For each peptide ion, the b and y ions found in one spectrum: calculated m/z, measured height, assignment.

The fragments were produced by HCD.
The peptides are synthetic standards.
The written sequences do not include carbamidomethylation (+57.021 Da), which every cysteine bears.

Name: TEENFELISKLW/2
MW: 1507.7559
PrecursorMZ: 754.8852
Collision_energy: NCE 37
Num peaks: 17
205.0972 410 y1
231.0975 999 b2
318.1812 400 y2
360.1401 260 b3
446.2762 260 y3
474.1831 200 b4
533.3082 470 y4
621.2515 140 b5
646.3923 130 y5
750.2941 90 b6
759.4763 100 y6
863.3781 60 b7
888.5189 60 y7
976.4622 30 b8
1035.5874 30 y8
1149.6302 30 y9
1304.6732 40 b11

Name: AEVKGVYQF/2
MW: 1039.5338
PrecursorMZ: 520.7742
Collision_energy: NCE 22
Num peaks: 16
166.0863 939 y1
201.0870 300 b2
294.1448 120 y2
300.1554 60 b3
374.2054 60 b7^2
428.2504 30 b4
438.2347 529 b8^2
457.2082 80 y3
485.2556 50 y8^2
584.3402 270 b6
613.2980 10 y5
741.3930 90 y6
747.4036 480 b7
840.4614 240 y7
875.4622 999 b8
969.5040 20 y8

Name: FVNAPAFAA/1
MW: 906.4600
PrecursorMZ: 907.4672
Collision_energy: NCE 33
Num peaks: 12
161.0921 40 y2
247.1441 180 b2
308.1605 230 y3
361.1870 390 b3
379.1976 40 y4
432.2242 300 b4
476.2504 999 y5
529.2769 50 b5
547.2875 60 y6
600.3140 90 b6
747.3824 130 b7
818.4196 90 b8

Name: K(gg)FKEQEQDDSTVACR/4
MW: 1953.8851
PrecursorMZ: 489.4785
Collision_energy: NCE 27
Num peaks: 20
175.1190 50 y1
203.5970 40 y3^2
253.1312 70 y4^2
303.6550 10 y5^2
335.1496 140 y2
390.2136 40 b2
406.1867 999 y3
452.7298 30 b6^2
505.2551 470 y4
516.7591 60 b7^2
574.2725 110 b8^2
606.3028 110 y5
631.7860 250 b9^2
647.3511 10 b4
675.3021 90 b10^2
693.3348 20 y6
725.8259 70 b11^2
775.4097 20 b5
904.4523 30 b6
1032.5109 10 b7

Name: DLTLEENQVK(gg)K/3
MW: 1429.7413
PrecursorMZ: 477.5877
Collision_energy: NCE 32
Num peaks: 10
147.1128 849 y1
229.1183 659 b2
330.1660 260 b3
389.2507 999 y2
488.3191 430 y3
551.2986 70 y8^2
616.3777 190 y4
730.4206 490 y5
859.4632 440 y6
988.5058 539 y7

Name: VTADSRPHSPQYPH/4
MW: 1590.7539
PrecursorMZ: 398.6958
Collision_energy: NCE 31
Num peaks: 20
156.0768 769 y1
201.1234 120 b2
253.1295 999 y2
321.1557 420 y5^2
364.6718 70 y6^2
387.1874 30 b4
402.5319 140 y10^3
416.1928 210 y3
464.5532 110 y12^3
481.7276 20 y8^2
498.2358 130 y13^3
544.2514 60 y4
559.7781 10 y9^2
588.7914 20 b11^2
603.2941 250 y10^2
641.3042 260 y5
660.8076 430 y11^2
696.3262 200 y12^2
728.3362 60 y6
962.4479 20 y8

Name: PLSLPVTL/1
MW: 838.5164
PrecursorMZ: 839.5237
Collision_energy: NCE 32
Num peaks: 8
211.1441 230 b2
233.1496 200 y2
298.1761 999 b3
411.2602 340 b4
429.2708 699 y4
508.3130 100 b5
542.3548 80 y5
607.3813 70 b6

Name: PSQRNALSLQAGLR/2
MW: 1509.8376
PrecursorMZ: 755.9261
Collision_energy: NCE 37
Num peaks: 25
175.1190 999 y1
185.0921 125 b2
345.2245 125 y3
416.2616 187 y4
427.7276 125 b8^2
469.2518 250 b4
484.2696 62 b9^2
544.3202 187 y5
548.2989 125 b10^2
583.2947 125 b5
599.8544 125 y11^2
654.3318 125 b6
657.4042 187 y6
663.8837 125 y12^2
744.4363 562 y7
767.4158 125 b7
854.4479 187 b8
857.5203 500 y8
928.5574 562 y9
967.5320 250 b9
1042.6003 812 y10
1095.5906 250 b10
1166.6277 62 b11
1223.6492 187 b12
1336.7332 125 b13

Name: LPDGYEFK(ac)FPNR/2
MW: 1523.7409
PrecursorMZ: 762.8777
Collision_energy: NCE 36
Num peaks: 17
175.1190 200 y1
211.1441 90 b2
289.1619 50 y2
326.1711 90 b3
383.1925 80 b4
386.2146 689 y3
533.2831 579 y4
546.2559 20 b5
675.2985 30 b6
703.3886 509 y5
706.3357 160 y11^2
850.4570 969 y6
979.4996 919 y7
1142.5629 280 y8
1199.5844 919 y9
1314.6113 999 y10
1411.6641 150 y11

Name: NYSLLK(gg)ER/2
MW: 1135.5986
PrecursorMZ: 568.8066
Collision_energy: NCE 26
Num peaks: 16
175.1190 40 y1
278.1135 360 b2
304.1616 100 y2
330.1954 10 y4^2
365.1456 90 b3
386.7374 10 y5^2
430.2534 40 y6^2
478.2296 30 b4
511.7851 140 y7^2
546.2994 320 y3
591.3137 20 b5
659.3835 370 y4
772.4676 300 y5
833.4516 20 b6
859.4996 999 y6
1022.5629 30 y7

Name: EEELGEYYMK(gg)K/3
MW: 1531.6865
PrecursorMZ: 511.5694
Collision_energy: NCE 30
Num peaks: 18
147.1128 200 y1
259.0925 160 b2
260.6492 40 y3^2
342.1809 90 y4^2
388.1351 130 b3
389.2507 529 y2
423.7126 120 y5^2
488.2339 80 y6^2
516.7446 70 y7^2
520.2912 999 y3
558.2406 70 b5
573.2866 70 y8^2
683.3545 979 y4
687.2832 170 b6
846.4178 509 y5
850.3465 60 b7
975.4604 100 y6
1032.4819 170 y7

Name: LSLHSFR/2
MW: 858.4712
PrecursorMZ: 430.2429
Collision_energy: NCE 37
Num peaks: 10
175.1190 370 y1
201.1234 160 b2
273.6428 999 y4^2
322.1874 140 y2
330.1848 80 y5^2
373.7008 100 y6^2
409.2194 979 y3
546.2783 829 y4
659.3624 240 y5
746.3944 360 y6